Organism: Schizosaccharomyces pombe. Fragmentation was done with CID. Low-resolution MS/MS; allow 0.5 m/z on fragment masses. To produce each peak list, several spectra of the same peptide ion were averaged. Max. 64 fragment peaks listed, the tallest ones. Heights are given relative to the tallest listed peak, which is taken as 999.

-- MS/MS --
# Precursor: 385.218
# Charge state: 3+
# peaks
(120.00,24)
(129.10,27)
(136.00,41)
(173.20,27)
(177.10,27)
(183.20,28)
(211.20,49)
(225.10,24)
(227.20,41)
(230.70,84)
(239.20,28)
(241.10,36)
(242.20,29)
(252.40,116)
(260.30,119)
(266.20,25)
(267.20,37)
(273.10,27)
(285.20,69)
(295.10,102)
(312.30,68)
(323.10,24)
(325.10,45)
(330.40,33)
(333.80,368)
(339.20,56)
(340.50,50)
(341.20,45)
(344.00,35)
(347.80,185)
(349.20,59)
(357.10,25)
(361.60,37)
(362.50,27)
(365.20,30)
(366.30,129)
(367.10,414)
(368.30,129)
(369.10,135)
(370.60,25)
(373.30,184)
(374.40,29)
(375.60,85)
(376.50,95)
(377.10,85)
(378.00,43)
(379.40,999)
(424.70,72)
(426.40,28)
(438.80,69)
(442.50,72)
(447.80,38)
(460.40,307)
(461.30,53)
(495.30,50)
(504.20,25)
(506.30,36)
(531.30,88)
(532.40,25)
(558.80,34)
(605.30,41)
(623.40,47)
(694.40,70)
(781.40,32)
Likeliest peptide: FHVFYSILK
Confidence: 99%
Modifications: none; Formula: C59H84N12O12; Organism: Schizosaccharomyces pombe; Order taken from the database: F1-H2, V3-F4, L8-K9
Peak identities: y4^2+ at 230.70, y2 at 260.30, b4^2+ at 266.20, b2-H2O at 267.20, b2 at 285.20, y5^2+ at 312.30, b5^2+ at 347.80, b3-H2O at 366.30, y3 at 373.30, y3 13C at 374.40, parent-H2O^3+ at 379.40, b7^2+ at 447.80, y4 at 460.40, y4 13C at 461.30, b4 at 531.30, b4 13C at 532.40, y5 at 623.40, b5 at 694.40, b6 at 781.40